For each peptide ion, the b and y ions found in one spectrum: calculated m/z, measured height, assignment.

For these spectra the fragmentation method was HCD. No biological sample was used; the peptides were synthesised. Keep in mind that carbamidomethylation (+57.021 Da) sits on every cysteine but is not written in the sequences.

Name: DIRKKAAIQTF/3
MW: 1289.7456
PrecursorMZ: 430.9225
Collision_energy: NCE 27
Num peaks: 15
166.09 100 y1
229.12 2 b2
267.13 40 y2
321.21 7 b5(2+)
356.73 2 b6(2+)
385.22 4 b3
392.25 7 b7(2+)
448.79 48 b8(2+)
512.82 97 b9(2+)
513.31 54 b4
531.82 5 y9(2+)
563.34 94 b10(2+)
641.41 3 b5
783.48 5 b7
896.57 5 b8

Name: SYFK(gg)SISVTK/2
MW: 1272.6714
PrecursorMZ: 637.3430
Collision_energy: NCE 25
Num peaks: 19
147.11 7 y1
248.16 16 y2
251.10 25 b2
347.23 6 y3
398.17 7 b3
434.26 20 y4
438.76 4 y7(2+)
512.30 100 y8(2+)
547.34 7 y5
593.83 12 y9(2+)
634.38 43 y6
640.31 12 b4
727.34 2 b5
840.43 4 b6
876.51 28 y7
927.46 2 b7
1023.58 32 y8
1026.53 4 b8
1127.57 3 b9

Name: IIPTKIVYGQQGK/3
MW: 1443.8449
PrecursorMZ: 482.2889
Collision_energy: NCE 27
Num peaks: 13
204.13 2 y2
227.18 13 b2
332.19 1 y3
510.80 10 y9(2+)
517.27 7 y5
561.32 7 y10(2+)
609.85 100 y11(2+)
666.39 2 y12(2+)
680.34 12 y6
779.40 14 y7
892.49 10 y8
1020.58 3 y9
1121.63 1 y10

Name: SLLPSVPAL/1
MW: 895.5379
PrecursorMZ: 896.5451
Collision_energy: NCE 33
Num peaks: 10
201.12 31 b2
203.14 4 y2
300.19 100 y3
314.21 25 b3
399.26 6 y4
411.26 4 b4
498.29 2 b5
583.34 17 y6
597.36 3 b6
696.43 2 y7